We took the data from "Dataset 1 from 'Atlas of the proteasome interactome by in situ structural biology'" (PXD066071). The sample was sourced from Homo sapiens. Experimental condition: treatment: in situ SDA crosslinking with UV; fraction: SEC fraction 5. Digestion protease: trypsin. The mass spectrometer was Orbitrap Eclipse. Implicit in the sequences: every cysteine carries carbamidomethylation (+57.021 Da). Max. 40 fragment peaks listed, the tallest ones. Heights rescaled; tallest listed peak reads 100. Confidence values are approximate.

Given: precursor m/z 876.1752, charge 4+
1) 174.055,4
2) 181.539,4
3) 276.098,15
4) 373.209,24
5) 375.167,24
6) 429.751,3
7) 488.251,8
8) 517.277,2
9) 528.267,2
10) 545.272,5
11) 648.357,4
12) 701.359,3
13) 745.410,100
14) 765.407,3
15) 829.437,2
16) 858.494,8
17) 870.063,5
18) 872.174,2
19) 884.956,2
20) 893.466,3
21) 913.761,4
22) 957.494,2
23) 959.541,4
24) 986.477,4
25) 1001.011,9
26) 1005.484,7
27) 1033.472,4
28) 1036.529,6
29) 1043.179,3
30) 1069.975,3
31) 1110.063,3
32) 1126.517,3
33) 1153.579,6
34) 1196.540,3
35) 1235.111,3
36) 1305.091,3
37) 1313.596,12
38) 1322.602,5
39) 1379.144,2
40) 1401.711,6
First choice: GW(diox)VLGPNNYYSFASQQQKPEDTTIPSTELAK [90%]
Modifications: dioxidation on W2
Monoisotopic mass: 3500.6736 Da
Explained intensity: 91%
Protein: 26S proteasome non-ATPase regulatory subunit 8 (PSMD8, P48556)
Organism: Homo sapiens
Precursor neutral mass: 3500.672 Da
Order taken from the database: G1-W2, P6-Y9, P19-T22, S26-K31
Peaks accounted for: y7 = 745.41; y7++ = 373.21; b3 = 375.17; b2 = 276.10; b23-H2O++ = 1313.60; y18++ = 1001.01; y8 = 858.49; b4 = 488.25; y27+++ = 1005.48; y21++ = 1153.58; y13 = 1401.71; y19++ = 1036.53; b23++ = 1322.60; b5 = 545.27; y9 = 959.54; y26+++ = 986.48; y6 = 648.36; b9 = 1033.47; y22++ = 1235.11; y14++ = 765.41; b10 = 1196.54; y20++ = 1110.06; y16++ = 893.47; y28+++ = 1043.18; y8++ = 429.75; y13++ = 701.36; y16-NH3++ = 884.96; b24++ = 1379.14; a5 = 517.28; y17++ = 957.49; internal PSTEL = 528.27; y15++ = 829.44